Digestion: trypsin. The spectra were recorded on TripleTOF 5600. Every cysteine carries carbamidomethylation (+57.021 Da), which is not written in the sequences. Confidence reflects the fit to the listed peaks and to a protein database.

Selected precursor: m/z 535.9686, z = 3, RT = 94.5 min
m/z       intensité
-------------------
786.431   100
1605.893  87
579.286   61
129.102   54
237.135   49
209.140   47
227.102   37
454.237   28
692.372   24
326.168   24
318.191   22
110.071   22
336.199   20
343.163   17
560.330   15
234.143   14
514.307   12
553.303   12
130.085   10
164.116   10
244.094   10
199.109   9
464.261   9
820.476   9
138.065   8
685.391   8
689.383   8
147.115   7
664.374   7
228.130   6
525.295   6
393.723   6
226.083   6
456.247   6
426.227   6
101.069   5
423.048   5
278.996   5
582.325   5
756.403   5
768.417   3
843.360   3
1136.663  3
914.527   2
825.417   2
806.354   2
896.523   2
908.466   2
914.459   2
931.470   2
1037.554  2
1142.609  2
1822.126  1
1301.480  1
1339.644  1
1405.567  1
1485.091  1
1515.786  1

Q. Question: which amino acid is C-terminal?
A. That is lysine (K).

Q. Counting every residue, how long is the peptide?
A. 14 residues in total.

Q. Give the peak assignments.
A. 110.071 [imm(H)] | 129.102 [y1-18] | 130.085 [y1-17] | 147.115 [y1] | 199.109 [internal PE-28] | 209.140 [a2] | 227.102 [internal PE] | 234.143 [y2] | 237.135 [b2] | 244.094 [internal QD] | 318.191 [b3-18] | 326.168 [internal PEV] | 336.199 [b3] | 343.163 [internal VQD] | 393.723 [y7^2] | 456.247 [internal VQDL] | 464.261 [b4] | 514.307 [y9^2] | 560.330 [y5] | 579.286 [b5] | 664.374 [a6] | 685.391 [y12^2] | 689.383 [y6] | 692.372 [b6] | 768.417 [y7-18] | 786.431 [y7] | 820.476 [b7] | 896.523 [y8-18] | 914.527 [y8] | 1605.893 [precursor]

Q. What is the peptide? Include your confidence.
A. HVVQDLKPEVQVSK (0.99)

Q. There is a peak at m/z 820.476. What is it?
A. The ion observed at m/z 820.476 is b7. It represents the first 7 residues (HVVQDLK), charge 1+.

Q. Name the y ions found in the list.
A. y1, y2, y5, y6, y7, y8, y9 and y12.